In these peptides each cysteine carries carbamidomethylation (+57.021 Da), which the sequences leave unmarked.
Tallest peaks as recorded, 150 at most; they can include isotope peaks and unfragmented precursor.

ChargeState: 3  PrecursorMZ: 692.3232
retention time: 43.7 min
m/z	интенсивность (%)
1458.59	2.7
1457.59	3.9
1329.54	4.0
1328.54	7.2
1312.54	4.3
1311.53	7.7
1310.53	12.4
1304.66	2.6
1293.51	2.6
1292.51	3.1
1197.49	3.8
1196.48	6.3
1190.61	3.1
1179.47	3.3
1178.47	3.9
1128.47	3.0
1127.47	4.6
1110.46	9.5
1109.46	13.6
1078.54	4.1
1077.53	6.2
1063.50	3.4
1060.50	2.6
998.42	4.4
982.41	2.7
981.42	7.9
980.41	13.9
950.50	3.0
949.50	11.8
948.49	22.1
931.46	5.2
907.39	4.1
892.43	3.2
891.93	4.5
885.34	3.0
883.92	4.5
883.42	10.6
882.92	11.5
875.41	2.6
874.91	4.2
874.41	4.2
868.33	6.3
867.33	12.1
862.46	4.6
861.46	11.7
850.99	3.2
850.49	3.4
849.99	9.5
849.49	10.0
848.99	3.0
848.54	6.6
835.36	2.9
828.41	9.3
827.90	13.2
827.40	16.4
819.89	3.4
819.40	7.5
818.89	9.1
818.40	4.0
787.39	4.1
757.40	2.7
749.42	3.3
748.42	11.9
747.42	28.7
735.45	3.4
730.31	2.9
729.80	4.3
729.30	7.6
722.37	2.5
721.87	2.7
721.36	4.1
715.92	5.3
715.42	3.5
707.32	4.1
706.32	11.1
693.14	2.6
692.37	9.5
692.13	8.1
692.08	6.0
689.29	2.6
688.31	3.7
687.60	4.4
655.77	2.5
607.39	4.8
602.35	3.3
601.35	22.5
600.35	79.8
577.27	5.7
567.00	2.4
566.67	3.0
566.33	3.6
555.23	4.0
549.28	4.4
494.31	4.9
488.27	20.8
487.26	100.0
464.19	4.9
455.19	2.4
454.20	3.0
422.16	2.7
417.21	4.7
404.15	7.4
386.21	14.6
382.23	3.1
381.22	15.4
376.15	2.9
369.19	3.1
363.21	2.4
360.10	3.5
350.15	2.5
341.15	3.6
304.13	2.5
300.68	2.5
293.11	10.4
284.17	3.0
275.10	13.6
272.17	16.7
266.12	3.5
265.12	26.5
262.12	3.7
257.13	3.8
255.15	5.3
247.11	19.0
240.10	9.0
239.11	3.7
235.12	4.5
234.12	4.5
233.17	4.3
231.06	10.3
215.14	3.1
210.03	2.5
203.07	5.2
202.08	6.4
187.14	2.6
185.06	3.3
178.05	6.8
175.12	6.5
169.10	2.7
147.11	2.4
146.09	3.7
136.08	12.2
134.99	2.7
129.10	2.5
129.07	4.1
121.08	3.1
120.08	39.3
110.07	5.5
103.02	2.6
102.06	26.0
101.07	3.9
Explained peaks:
ion	m/z
a1	102.06
immonium H	110.07
immonium F	120.08
immonium F+i	121.08
immonium Y	136.08
y1	175.12
IT-CO internal	187.14
SN internal	202.08
IT internal	215.14
NF-CO internal	234.12
y2-NH3	255.15
NF internal	262.12
a2	265.12
a2+i	266.12
y2	272.17
b2-H2O	275.10
b2	293.11
y5²⁺	300.68
PDH internal	350.15
y3-NH3	369.19
y3	386.21
b3-H2O	404.15
b3	422.16
PDHN internal	464.19
y4	487.26
y4+i	488.27
b9-H2O²⁺	555.23
PDHNL internal	577.27
y5	600.35
y5+i	601.35
y5+2i	602.35
b11-H2O²⁺	655.77
PDHNLE internal	706.32
PDHNLE internal+i	707.32
y12²⁺	721.36
y12²⁺+i	721.87
y12²⁺+2i	722.37
b12-H2O²⁺	729.30
b12-H2O²⁺+i	729.80
b12-H2O²⁺+2i	730.31
y6	747.42
y6+i	748.42
y6+2i	749.42
y14-H2O²⁺	818.40
y14-NH3²⁺	818.89
y14-NH3²⁺+i	819.40
y14-NH3²⁺+2i	819.89
y14²⁺	827.40
y14²⁺+i	827.90
y14²⁺+2i	828.41
y7	861.46
y7+i	862.46
b7-H2O	867.33
b7-H2O+i	868.33
y15-H2O²⁺	882.92
y15-H2O²⁺+i	883.42
y15-H2O²⁺+2i	883.92
b7	885.34
y15²⁺	891.93
y15²⁺+i	892.43
y8-NH3	931.46
y8	948.49
y8+i	949.50
y8+2i	950.50
b8-H2O	980.41
b8-H2O+i	981.42
b8-H2O+2i	982.41
b8	998.42
y9-NH3	1060.50
y9	1077.53
y9+i	1078.54
b9-H2O	1109.46
b9-H2O+i	1110.46
b9	1127.47
b9+i	1128.47
y10	1190.61
b10-H2O	1196.48
b10-H2O+i	1197.49
y11	1304.66
b11-H2O	1310.53
b11-H2O+i	1311.53
b11-H2O+2i	1312.54
b11	1328.54
b11+i	1329.54
b12-H2O	1457.59
b12-H2O+i	1458.59
Candidate peptides:
1. EYEPDHNLESNFITNPR, probability 0.99
Monoisotopic mass: 2073.9392 Da | Precursor mass error: +4.1 ppm | Share of listed intensity explained: 74% | Species: Homo sapiens

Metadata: Organism of origin: Homo sapiens. The sample: strain: U2OS; material: cells; method: Q Exactive HF; fraction: F2. Peptides were generated by digestion with trypsin. For these spectra the fragmentation method was HCD.